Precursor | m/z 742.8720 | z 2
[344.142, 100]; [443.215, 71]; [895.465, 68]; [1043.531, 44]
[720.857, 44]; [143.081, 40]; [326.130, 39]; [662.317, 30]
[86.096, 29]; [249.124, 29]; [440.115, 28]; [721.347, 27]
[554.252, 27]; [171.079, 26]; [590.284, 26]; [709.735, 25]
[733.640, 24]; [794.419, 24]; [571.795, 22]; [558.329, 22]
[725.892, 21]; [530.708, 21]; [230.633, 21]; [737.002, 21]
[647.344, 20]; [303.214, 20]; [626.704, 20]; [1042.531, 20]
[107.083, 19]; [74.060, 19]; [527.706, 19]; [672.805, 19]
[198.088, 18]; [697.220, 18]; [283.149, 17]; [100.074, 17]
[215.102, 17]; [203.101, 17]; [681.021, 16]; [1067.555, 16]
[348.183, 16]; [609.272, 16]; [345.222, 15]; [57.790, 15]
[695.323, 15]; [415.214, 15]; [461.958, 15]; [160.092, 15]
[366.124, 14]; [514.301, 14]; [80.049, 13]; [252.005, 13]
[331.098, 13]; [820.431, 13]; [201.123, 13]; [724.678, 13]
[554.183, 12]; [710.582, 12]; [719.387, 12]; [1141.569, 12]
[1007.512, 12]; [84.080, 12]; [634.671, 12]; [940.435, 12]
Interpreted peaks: 303.21 -> y2, 647.34 -> y5, 794.42 -> y6, 895.47 -> y7, 1042.53 -> y8, 215.10 -> b2, 344.14 -> b3, 443.22 -> b4, 590.28 -> b5, 326.13 -> b3-H2O, 100.07 -> a1, 74.06 -> imm T, 84.08 -> imm K-NH3
Candidate peptides:
1. [Delta:H(2)C(2)]-TSEVFTFDTQKR (90%)
Modified residues: an acetaldehyde adduct on the N-terminus | Mass error: -0.8 ppm | Explained intensity: 31% | Cleavages seen: 7 of 11 | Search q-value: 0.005 | Protein match: PGF-CTERM sorting domain-containing protein (HFX_2459, I3R7D4) | Position in protein: 289-300 | Species: Haloferax mediterranei | Precursor neutral mass: 1483.729 Da

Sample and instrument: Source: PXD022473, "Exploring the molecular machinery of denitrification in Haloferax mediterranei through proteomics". Material from Haloferax mediterranei ATCC 33500 was analysed. Experimental condition: strain: R-4 (ATCC 33500); material: membrane fraction (detergent micelles); genotype: wild type; treatment: anaerobic with 50 mM nitrate (denitrifying); time: 6 days anaerobic incubation; medium: 20% salt water with 0.5% yeast extract; extract: Triton X-100 solubilised membrane proteins; method: reversed-phase peptide LC, positive ESI QTOF, Auto MS/MS. The sample was digested using trypsin. The method of fragmentation was CID.